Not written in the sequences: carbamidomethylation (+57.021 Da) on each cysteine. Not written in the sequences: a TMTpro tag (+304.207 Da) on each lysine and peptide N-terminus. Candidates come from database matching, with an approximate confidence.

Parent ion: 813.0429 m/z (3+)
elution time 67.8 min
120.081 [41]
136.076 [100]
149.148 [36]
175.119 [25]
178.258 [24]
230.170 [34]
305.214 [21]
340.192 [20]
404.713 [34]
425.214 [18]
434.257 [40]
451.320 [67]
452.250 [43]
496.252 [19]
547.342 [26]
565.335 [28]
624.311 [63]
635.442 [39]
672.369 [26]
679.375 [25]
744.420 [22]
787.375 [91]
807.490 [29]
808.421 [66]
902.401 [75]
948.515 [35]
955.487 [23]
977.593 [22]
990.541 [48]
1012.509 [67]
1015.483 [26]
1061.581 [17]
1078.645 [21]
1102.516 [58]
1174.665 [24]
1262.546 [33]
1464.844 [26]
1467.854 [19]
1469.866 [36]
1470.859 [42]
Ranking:
- M[Oxidation]INEFGYCSLDYGAAYSR 99%
PTMs: oxidation on M1
Precursor error: +0.7 ppm
Share of listed intensity explained: 58%
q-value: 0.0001
Protein's organism: Mus musculus
Explained peaks:
ion	m/z
imm Y	136.076
y7	787.375
y8	902.401
b6	1012.509
b4	808.421
y6	624.311
y10	1102.516
b1	452.250
imm F	120.081
b6-CH4SO	948.515
y11	1262.546
b2	565.335
y9	1015.483
y1	175.119
b3	679.375
b5	955.487
b4-CH4SO	744.420
tag ion	305.214
y4	496.252
y3	425.214

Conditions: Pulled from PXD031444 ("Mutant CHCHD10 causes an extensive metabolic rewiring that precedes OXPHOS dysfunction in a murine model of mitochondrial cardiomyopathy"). The material is from Mus musculus. Sample details: material: heart. Proteolysis was carried out with trypsin. The instrument in this experiment was Orbitrap Fusion Lumos; ions were fragmented by HCD.